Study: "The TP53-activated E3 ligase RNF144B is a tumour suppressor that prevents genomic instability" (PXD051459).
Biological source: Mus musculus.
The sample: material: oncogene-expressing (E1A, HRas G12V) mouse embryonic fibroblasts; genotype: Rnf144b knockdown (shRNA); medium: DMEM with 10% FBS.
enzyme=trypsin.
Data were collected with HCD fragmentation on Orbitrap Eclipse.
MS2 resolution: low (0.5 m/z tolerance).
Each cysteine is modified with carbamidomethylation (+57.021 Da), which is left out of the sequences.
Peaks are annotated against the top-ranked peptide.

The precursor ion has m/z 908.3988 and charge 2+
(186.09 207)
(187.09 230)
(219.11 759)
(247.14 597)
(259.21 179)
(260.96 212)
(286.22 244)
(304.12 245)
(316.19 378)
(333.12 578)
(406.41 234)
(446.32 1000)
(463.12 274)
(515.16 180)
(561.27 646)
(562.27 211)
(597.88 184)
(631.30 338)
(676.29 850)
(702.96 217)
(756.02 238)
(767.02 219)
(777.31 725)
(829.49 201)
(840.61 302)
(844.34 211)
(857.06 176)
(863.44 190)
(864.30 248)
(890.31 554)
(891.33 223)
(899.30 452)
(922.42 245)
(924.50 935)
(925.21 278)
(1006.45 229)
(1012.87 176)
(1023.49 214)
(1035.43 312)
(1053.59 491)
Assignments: y4 (446.32), y8 (924.50), y6 (676.29), a2 (219.11), y7 (777.31), y5 (561.27), b2 (247.14), y3 (333.12), y9 (1053.59), prec-H2O++ (899.30), b6-H2O (631.30), b3 (304.12), b3-H2O (286.22), b5 (562.27), y2-NH3 (259.21)
Proposed peptide: VFGEESNEFTN(deam)DLGEK (98%)
Modified residues: deamidation on N11
Calculated monoisotopic mass: 1814.7847 Da
Error: -0.9 ppm
Explained intensity: 57%
Cleavages seen: 10 of 15
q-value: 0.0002
Precursor neutral mass: 1814.783 Da
Order taken from the database: V1-F2, S6-N7, G14-K16